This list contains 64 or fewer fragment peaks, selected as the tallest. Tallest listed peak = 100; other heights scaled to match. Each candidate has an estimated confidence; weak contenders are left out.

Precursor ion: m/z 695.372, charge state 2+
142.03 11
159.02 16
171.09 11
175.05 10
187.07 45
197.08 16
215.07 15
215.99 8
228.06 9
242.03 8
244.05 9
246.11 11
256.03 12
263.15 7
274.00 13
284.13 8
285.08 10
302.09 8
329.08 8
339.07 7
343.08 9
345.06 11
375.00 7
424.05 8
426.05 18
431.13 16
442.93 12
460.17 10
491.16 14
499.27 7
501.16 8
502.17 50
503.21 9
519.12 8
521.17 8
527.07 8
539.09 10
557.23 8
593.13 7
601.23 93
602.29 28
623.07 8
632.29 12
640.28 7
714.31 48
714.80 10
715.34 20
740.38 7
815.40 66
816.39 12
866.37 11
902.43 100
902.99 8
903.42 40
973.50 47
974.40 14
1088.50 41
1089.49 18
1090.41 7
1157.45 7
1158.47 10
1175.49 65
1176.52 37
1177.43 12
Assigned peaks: y1+ (175.05); y2+ (246.11); y4+ (431.13); y5+ (502.17); y6+ (601.23); y7+ (714.31); y8+ (815.40); y9+ (902.43); y10+ (973.50); y11+ (1088.50); y12+ (1175.49); b2+ (215.07); b3+ (302.09); y2-H2O+ (228.06); y12-H2O+ (1157.45); y12-NH3+ (1158.47); b2-H2O+ (197.08); b3-H2O+ (284.13); b3-NH3+ (285.08); b6-H2O+ (557.23); a2+ (187.07); a3+ (274.00); a5+ (460.17); y5+ isotope (503.21); y6+ isotope (602.29); y8+ isotope (816.39); y10+ isotope (974.40); y11+ isotope (1089.49); y12+ isotope (1176.52)
What it could be: {"ITSN(+0.98)ASTIVANAAR": "90%"}
Modified residues: deamidation on N4
Monoisotopic mass: 1388.7260 Da
Bonds covered: 11 of 13
Precursor neutral mass: 1388.729 Da

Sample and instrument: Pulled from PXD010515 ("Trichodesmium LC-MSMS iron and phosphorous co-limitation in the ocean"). The sample was taken from Trichodesmium erythraeum IMS101. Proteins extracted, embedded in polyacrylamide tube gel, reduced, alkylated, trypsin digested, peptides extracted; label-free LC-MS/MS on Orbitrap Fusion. Recorded for this sample: strain: IMS101. Proteins were proteolysed with trypsin. The experiment used Orbitrap Fusion as its mass spectrometer. The fragment scans are low resolution (about ±0.5 m/z).